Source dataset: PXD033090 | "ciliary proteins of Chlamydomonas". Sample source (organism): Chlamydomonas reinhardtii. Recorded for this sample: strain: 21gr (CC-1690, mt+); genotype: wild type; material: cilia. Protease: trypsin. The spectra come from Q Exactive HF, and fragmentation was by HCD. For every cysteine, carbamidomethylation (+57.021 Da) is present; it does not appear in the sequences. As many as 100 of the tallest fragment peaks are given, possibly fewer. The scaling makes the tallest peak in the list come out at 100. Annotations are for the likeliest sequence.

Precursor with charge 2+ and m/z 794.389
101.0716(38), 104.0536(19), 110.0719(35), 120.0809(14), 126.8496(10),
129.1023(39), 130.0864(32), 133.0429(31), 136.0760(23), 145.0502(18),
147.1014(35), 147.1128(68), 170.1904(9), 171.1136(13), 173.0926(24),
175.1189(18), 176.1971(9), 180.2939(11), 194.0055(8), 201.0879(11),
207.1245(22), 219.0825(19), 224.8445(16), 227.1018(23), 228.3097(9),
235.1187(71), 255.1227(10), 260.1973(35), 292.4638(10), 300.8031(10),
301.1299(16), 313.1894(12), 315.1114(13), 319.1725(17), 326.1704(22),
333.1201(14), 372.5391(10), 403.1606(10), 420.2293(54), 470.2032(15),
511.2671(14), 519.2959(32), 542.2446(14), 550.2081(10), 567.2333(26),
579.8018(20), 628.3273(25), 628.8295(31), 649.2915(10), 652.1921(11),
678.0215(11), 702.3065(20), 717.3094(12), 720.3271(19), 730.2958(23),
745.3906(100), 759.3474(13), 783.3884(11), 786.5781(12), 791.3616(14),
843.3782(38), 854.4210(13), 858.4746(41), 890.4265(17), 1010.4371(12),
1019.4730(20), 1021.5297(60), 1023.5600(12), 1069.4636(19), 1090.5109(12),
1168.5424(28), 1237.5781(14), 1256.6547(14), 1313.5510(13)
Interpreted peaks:
ion	m/z
y(1)	147.1128
y(2)	260.1973
y(3)	420.2293
y(4)	519.2959
y(6)	745.3906
y(7)	858.4746
y(8)	1021.5297
y(8)(2+)	511.2671
y(9)(2+)	579.8018
y(10)(2+)	628.3273
b(2)	219.0825
b(3)	333.1201
b(5)	567.2333
b(6)	730.2958
b(7)	843.3782
b(9)	1069.4636
b(10)	1168.5424
y(1)-H2O	129.1023
y(1)-NH3	130.0864
b(3)-H2O	315.1114
b(5)-NH3	550.2081
a(6)	702.3065
internal PH-CO	207.1245
internal PE	227.1018
internal PH	235.1187
internal HY	301.1299
internal PEV	326.1704
M immonium	104.0536
H immonium	110.0719
C(cam) immonium	133.0429
Y immonium	136.0760
y(10)(2+)+i	628.8295
Interpretation: MSNPHYLPEVCIK
Estimated confidence: very high
Lower-ranked matches: none in contention
Molecular formula: C70H110N18O20S2 | Theoretical neutral mass: 1586.7585 Da | Bonds covered: 10 of 12 | Taxon: Chlamydomonas reinhardtii